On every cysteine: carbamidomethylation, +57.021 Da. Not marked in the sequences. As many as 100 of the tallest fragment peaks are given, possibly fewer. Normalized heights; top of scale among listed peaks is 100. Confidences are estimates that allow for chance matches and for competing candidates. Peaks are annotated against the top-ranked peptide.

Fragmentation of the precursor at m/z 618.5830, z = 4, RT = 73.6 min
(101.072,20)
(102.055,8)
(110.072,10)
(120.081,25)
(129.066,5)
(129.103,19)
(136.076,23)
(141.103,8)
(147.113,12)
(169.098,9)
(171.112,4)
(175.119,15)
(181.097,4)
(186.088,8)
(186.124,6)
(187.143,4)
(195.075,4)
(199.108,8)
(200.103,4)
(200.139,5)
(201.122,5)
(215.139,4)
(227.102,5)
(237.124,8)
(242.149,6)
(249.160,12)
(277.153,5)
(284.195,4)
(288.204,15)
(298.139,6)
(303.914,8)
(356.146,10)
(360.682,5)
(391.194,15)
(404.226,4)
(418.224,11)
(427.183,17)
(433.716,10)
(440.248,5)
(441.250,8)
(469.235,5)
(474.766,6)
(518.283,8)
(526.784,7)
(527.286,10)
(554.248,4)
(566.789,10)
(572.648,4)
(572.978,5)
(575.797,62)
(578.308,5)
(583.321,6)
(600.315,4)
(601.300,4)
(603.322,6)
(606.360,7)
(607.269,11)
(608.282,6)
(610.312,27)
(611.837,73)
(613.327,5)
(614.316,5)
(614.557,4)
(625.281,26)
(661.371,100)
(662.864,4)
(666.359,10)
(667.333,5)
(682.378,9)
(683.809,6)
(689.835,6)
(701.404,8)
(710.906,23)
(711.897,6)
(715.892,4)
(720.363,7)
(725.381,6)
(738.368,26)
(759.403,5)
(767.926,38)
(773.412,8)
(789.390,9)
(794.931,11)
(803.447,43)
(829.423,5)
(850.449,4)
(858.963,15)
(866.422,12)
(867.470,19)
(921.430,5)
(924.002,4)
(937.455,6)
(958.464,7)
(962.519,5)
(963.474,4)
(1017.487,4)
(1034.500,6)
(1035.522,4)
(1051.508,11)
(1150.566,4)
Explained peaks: immonium Q = 101.072; immonium E = 102.055; immonium H = 110.072; a2 = 141.103; b2 = 169.098; internal-GI = 171.112; y1 = 175.119; internal-PT-H2O = 181.097; internal-AN = 186.088; internal-TI-CO = 187.143; internal-PT = 199.108; internal-QA = 200.103; internal-TI = 215.139; internal-PE = 227.102; internal-IQ = 242.149; y2 = 288.204; b3 = 298.139; internal-PEE = 356.146; b4 = 427.183; internal-PTIQ = 440.248; y11³⁺ = 441.250; y8²⁺ = 526.784; y4-H2O = 527.286; internal-PEEPT = 554.248; y9²⁺ = 583.321; y10-NH3²⁺ = 603.322; b6-H2O = 607.269; y10²⁺ = 611.837; parent-NH3⁴⁺ = 614.316; b6 = 625.281; y11²⁺ = 661.371; internal-PEEPTI = 667.333; y18³⁺ = 682.378; y5 = 701.404; y12²⁺ = 710.906; b7-H2O = 720.363; b7 = 738.368; y13-NH3²⁺ = 759.403; y13²⁺ = 767.926; y14-NH3²⁺ = 794.931; y14²⁺ = 803.447; y15-NH3²⁺ = 858.963; b8 = 866.422; y15²⁺ = 867.470; y16²⁺ = 924.002; b9 = 937.455; y8-NH3 = 1035.522; b10 = 1051.508; b11 = 1150.566
Leading candidate: APEEPTIQANVVGIHVDRQELR
How sure: probable, 90%
Other possibilities: PAEEPTIQANVVGIHVDRQELR (unlikely, 5%)
Mods: none; Formula: C106H175N33O35; Monoisotopic mass: 2470.2928 Da; Precursor mass error: +4.1 ppm; Share of listed intensity explained: 60%; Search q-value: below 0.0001; From protein: Cell surface glycoprotein MUC18 (Mcam, Q8R2Y2); Taxon: Mus musculus; Precursor neutral mass: 2470.303 Da; Residues whose order the peaks leave open: A1-P2, P5-T6, H15-D17, R18-E20

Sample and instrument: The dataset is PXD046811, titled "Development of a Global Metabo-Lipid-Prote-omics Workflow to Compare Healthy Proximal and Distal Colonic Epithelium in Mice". Derived from Mus musculus. Conditions of this sample: genotype: wild type; health: healthy. The enzyme used for digestion was trypsin. Fragment spectra were generated by HCD and measured on Q Exactive HF-X.